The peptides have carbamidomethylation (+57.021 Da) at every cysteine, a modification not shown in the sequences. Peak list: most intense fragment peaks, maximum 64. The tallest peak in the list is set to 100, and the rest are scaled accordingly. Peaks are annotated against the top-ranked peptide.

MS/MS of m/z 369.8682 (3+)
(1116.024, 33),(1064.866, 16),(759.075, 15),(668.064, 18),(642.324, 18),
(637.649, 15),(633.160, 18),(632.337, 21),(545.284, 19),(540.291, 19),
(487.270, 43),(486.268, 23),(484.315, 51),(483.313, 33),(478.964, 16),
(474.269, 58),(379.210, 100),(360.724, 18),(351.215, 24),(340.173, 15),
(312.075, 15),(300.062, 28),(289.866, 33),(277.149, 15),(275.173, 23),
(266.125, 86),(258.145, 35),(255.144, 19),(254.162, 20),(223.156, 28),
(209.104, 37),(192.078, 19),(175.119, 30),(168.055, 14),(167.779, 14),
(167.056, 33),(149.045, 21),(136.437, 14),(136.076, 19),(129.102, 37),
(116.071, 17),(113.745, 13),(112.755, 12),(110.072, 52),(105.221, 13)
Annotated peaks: 110.072 (Imm-H), 129.102 (y(1)-H2O), 209.104 (b(2)), 258.145 (y(2)-NH3), 266.125 (b(3)), 275.173 (y(2)), 351.215 (a(4)), 379.210 (b(4)), 474.269 (y(4)), 545.284 (b(6)-H2O), 632.337 (y(6))
Interpretation: AHGLPSAAQQK
Confidence in the match: almost certain
Modifications: none
Matched intensity: 40%
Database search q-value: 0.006
Protein: Nucleoid-associated protein EspR (espR, P9WJB7)
Residues: 106-116
Residues the ladder does not order: A1-H2, S6-A7, A8-Q9, Q10-K11

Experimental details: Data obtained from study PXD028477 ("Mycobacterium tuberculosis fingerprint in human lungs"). Species listed for the study: Homo sapiens and Mycobacterium tuberculosis H37Rv. Conditions of this sample: material: exhaled breath condensate; extract: total protein, trypsin digest. Digestion protease: trypsin. Run on Q Exactive HF-X.